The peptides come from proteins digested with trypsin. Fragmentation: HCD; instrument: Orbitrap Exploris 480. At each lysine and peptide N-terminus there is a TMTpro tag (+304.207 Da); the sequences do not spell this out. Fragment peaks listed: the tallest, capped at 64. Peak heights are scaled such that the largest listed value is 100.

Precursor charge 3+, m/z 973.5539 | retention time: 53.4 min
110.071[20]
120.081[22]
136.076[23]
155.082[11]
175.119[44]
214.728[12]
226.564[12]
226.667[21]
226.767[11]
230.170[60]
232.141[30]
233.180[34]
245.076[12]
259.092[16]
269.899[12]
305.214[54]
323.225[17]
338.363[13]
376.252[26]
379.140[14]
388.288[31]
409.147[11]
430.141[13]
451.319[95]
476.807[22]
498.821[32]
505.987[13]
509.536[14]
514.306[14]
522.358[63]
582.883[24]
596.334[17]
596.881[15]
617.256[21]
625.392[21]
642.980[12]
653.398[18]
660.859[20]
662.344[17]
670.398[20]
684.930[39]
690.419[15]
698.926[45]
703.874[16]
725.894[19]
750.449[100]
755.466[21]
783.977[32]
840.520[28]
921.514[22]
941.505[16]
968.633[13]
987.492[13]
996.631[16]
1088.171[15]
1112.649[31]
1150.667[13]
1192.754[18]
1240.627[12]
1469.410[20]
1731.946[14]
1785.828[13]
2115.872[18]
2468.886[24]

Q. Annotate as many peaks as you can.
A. 451.32 y1 | 522.36 y2 | 653.40 y3 | 750.45 y4 | 921.51 y6 | 376.25 b1 | 996.63 b4 | 498.82 b4 2+ | 1192.75 b6 | 596.88 b6 2+ | 625.39 b7 2+ | 698.93 b8 2+ | 755.47 b9 2+ | 783.98 b10 2+ | 840.52 b11 2+ | 690.42 b8-NH3 2+ | 968.63 a4 | 514.31 internal PVGFI | 120.08 Imm-F | 305.21 tag ion

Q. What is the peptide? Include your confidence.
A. ASKTPVGFIGLGNM[Oxidation]GNPMAK
Certainty: almost certain, 99%

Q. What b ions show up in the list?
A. b1, b4, b6, b7, b8, b9, b10 and b11.

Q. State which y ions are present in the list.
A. y1, y2, y3, y4 and y6.

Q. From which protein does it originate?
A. 3-hydroxyisobutyrate dehydrogenase, mitochondrial (HIBADH, P31937), residues 37 to 56.

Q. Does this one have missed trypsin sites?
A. 1; cleavage was missed after K3.